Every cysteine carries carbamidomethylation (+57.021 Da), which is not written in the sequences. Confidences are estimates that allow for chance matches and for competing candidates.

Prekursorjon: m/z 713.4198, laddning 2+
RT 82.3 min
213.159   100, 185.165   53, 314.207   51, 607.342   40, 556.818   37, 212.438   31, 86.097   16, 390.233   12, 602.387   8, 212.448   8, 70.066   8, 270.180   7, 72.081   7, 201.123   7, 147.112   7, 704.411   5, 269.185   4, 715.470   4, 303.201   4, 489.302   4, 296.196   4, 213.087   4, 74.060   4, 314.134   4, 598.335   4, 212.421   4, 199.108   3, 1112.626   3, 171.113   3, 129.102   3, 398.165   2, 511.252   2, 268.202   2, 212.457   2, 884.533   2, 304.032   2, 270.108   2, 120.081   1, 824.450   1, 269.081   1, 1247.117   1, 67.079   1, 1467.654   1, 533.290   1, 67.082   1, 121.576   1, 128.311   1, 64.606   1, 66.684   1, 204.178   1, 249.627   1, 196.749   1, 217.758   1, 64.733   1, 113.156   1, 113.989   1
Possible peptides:
1. LVTPDGQILVSGVK (high, 99%)
Mods: none; Theoretical neutral mass: 1424.8239 Da; Precursor error: +0.8 ppm; Matched intensity: 83%; Cleavages seen: 8 of 13; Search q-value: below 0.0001; Measured neutral mass: 1424.825 Da; Order taken from the database: L1-V2, P4-Q7, G12-V13
Fragment assignments:
* 70.066 = immonium P
* 72.081 = immonium V
* 74.060 = immonium T
* 86.097 = immonium L/I
* 129.102 = y1-H2O
* 147.112 = y1
* 171.113 = int TP-CO
* 185.165 = a2
* 199.108 = int TP
* 201.123 = int VT
* 213.087 = int PD
* 213.159 = b2
* 270.108 = int PDG
* 296.196 = b3-H2O
* 303.201 = y3
* 314.134 = int TPD
* 314.207 = b3
* 390.233 = y4
* 398.165 = int PDGQ
* 489.302 = y5
* 511.252 = int PDGQI
* 556.818 = y11++
* 598.335 = y12-H2O++
* 602.387 = y6
* 607.342 = y12++
* 704.411 = parent-H2O++
* 715.470 = y7
* 824.450 = b8
* 1112.626 = y11

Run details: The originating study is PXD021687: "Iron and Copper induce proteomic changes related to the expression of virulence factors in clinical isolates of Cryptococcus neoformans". The sample derives from Cryptococcus neoformans VNI. The sample: strain: clinical isolate 2807 (VNI); material: cytoplasmic protein extract of yeast cells; medium: minimal medium. Proteins were cut into peptides with trypsin. Spectrometer: Q Exactive HF.